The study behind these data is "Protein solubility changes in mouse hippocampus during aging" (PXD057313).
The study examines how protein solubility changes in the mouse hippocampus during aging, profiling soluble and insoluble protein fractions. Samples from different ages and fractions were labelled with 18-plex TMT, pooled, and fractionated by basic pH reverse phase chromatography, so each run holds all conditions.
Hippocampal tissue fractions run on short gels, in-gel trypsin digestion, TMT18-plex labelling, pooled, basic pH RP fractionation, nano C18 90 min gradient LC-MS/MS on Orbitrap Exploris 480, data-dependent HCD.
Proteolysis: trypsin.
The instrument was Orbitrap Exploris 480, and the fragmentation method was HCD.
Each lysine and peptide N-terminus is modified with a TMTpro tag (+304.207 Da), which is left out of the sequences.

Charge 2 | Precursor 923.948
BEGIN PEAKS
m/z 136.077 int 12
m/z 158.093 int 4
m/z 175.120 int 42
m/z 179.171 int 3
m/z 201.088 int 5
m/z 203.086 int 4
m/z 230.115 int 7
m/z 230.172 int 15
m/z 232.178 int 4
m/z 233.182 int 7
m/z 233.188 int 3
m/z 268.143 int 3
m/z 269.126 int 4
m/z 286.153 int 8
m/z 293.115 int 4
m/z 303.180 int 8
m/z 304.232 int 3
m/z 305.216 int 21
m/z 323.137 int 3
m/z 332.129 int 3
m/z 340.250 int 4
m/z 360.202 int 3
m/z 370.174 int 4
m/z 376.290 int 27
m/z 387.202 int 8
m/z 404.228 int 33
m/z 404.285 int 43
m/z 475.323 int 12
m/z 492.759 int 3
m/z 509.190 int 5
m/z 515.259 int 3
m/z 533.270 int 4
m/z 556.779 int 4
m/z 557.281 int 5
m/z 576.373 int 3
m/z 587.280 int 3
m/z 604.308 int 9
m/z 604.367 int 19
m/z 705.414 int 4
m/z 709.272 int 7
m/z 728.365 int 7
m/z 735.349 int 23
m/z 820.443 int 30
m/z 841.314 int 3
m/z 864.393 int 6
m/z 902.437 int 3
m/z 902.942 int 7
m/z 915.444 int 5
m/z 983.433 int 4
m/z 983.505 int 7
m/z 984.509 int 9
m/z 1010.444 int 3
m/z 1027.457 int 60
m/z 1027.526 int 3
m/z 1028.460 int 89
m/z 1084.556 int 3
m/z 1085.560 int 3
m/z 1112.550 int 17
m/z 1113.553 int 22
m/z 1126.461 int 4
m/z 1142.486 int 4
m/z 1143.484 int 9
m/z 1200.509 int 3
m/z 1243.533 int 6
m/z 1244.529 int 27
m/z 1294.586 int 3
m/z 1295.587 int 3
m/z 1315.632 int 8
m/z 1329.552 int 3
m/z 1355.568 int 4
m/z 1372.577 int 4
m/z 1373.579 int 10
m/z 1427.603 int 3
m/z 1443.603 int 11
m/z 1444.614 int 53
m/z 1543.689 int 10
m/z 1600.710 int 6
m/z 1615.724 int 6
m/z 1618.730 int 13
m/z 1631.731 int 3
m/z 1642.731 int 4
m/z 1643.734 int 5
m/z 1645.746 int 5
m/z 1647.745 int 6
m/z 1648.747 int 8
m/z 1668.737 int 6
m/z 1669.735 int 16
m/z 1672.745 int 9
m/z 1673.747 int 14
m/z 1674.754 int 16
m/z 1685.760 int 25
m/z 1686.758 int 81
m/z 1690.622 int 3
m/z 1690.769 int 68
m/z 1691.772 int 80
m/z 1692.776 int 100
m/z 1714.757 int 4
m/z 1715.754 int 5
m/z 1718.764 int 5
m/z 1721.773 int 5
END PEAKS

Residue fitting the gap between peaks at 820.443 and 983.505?
The two peaks differ by 163.062; this matches tyrosine (Y), residue mass 163.063.

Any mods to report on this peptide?
No, there is none to report.

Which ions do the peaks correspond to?
1027.457,y8+
404.285,b1+
175.120,y1+
404.228,y3+
820.443,b5+
376.290,a1+
735.349,y6+
1113.553,b7+ iso1
305.216,whole tag
604.367,b3+
1112.550,b7+
136.077,imm. Y
475.323,b2+
1443.603,y12+
604.308,y5+
984.509,b6+ iso1
286.153,y2-NH3+
303.180,y2+
387.202,y3-NH3+
983.505,b6+
1243.533,y10+
864.393,y7+
509.190,int. ETDY
915.444,precursor-NH3++
1372.577,y11+
533.270,y4+
705.414,b4+
1142.486,y9+
158.093,y1-NH3+
332.129,int. EMA
576.373,a3+
515.259,y4-H2O+
587.280,y5-NH3+
1085.560,a7+ iso1
1084.556,a7+

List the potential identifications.
* VAETDYEMAETQR 99%

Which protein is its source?
Neurofibromin PH domain-containing protein (Nf1, Q3TYD2), residues 778 to 790.

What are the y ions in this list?
y1, y2, y3, y4, y5, y6, y7, y8, y9, y10, y11 and y12.

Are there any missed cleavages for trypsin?
Count: 0.

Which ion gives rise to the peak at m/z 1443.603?
For m/z 1443.603, the assignment is y12+: the last 12 residues (AETDYEMAETQR), charge 1+.